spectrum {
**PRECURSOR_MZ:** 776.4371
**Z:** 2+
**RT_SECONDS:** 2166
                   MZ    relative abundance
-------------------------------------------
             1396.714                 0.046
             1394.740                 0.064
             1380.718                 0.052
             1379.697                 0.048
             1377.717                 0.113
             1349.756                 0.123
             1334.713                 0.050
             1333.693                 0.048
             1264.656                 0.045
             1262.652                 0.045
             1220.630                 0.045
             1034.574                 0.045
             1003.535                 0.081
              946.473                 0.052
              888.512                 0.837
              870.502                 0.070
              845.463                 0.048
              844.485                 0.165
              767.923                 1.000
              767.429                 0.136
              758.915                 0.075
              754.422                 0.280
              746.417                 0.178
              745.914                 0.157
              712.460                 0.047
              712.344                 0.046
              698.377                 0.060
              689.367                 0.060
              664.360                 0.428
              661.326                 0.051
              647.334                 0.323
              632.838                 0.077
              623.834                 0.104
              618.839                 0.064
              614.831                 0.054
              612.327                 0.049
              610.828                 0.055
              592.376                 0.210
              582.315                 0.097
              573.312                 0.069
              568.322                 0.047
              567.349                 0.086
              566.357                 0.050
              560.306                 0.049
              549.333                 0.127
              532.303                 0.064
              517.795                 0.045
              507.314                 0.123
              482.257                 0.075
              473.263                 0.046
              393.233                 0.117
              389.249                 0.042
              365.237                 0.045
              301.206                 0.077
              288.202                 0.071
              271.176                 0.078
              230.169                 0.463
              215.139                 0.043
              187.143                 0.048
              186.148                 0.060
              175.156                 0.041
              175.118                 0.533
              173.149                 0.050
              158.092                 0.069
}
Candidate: (+229.16)-YRDPTTVTTLR
Match confidence: near certain, 99%
Molecular formula: C65[13C]4H115N18[15N]O21; Theoretical neutral mass: 1550.8619 Da; Precursor error: -1.5 ppm; Matched intensity: 63%; Residues whose order the peaks leave open: P4-T6, V7-T8
Matched peaks:
- 158.092: y(1)-17
- 175.118: y(1)
- 187.143: internal TL-28
- 215.139: internal TL
- 230.169: whole tag
- 271.176: y(2)-17
- 288.202: y(2)
- 365.237: a(1)
- 389.249: y(3)
- 393.233: b(1)
- 482.257: b(6)^2+
- 532.303: b(2)-17
- 549.333: b(2)
- 573.312: b(8)-18^2+
- 582.315: b(8)^2+
- 623.834: b(9)-18^2+
- 632.838: b(9)^2+
- 647.334: b(3)-17
- 664.360: b(3)
- 767.429: parent-18^2+
- 767.923: parent-17^2+
- 870.502: y(8)-18
- 888.512: y(8)
- 946.473: b(6)-17
- 1003.535: y(9)

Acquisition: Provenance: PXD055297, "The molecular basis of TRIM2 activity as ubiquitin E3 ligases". The study's record names Homo sapiens and Mus musculus. Sample details: method: TMT isobaric labelling, high pH reversed-phase fractionation, nanoLC-MS/MS DDA; fraction: fraction 10. The protein sample was treated with trypsin for digestion. Fragment ions were generated by HCD.